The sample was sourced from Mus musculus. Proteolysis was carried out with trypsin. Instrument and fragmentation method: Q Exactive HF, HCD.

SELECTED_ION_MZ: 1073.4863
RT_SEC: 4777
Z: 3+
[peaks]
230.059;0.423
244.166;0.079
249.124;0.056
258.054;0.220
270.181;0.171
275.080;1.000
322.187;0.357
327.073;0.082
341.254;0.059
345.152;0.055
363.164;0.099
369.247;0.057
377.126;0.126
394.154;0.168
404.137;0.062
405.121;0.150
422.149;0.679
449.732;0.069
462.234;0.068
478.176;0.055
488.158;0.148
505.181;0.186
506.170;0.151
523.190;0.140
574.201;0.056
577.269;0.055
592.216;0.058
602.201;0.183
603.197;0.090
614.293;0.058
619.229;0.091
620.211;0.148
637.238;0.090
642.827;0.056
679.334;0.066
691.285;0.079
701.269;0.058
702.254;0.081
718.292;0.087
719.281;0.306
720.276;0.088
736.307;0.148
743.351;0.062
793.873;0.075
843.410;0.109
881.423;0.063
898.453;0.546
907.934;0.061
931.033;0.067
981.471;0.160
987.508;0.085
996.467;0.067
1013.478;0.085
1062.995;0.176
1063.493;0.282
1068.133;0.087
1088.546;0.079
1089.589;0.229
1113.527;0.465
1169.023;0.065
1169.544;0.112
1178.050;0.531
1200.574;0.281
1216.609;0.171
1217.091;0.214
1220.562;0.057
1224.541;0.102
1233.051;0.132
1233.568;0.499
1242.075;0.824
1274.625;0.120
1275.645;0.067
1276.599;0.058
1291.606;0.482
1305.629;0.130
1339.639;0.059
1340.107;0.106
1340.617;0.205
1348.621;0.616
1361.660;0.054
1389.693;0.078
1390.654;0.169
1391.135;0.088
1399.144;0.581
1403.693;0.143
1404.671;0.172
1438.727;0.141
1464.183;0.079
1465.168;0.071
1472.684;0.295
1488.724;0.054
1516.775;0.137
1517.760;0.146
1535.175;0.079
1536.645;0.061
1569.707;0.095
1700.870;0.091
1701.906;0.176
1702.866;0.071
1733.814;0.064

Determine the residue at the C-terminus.
R, that is, arginine.

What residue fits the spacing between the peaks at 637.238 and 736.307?
The difference is 99.069, which corresponds to valine (V), residue mass 99.068.

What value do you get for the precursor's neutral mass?
It comes to 3217.437 Da, via (m/z − 1.00728) × 3.

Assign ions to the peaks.
internal-FT = 249.124, b2-NH3 = 258.054, b2 = 275.080, y2 = 322.187, internal-NFT-H2O = 345.152, internal-NFT = 363.164, a3 = 394.154, b3-H2O = 404.137, b3-NH3 = 405.121, b3 = 422.149, y6++ = 449.732, internal-FTNV = 462.234, b4-H2O = 505.181, b4-NH3 = 506.170, b4 = 523.190, internal-QRYE = 577.269, y4 = 614.293, b5-H2O = 619.229, b5-NH3 = 620.211, b5 = 637.238, b6-H2O = 718.292, b6-NH3 = 719.281, b6 = 736.307, y11++ = 743.351, y12++ = 793.873, y13++ = 843.410, y6-NH3 = 881.423, y6 = 898.453, y14++ = 907.934, y15++ = 981.471, y7 = 1013.478, y16++ = 1062.995, y16++ 13C = 1063.493, y17++ = 1113.527, y18++ = 1178.050, y19-NH3++ = 1233.568, y19++ = 1242.075, y20++ = 1291.606, y10-NH3 = 1339.639, y21-NH3++ = 1340.107, y21-NH3++ 13C = 1340.617, y21++ = 1348.621, y22++ = 1399.144, y23-NH3++ = 1464.183, y23++ = 1472.684, y12-NH3 = 1569.707

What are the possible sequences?
C(+57.02)NFTNVQETYFEVTELTEDQRYEFR
Match probability: 99%
Lower-ranked matches: none in contention

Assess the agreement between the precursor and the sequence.
With a calculated m/z of 1073.4839, the error comes to +2.2 ppm.

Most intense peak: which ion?
That peak, m/z 275.080, is b2: the first 2 residues (CN), charge 1+.

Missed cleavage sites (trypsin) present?
The enzyme failed to cut after R21, giving a count of 1.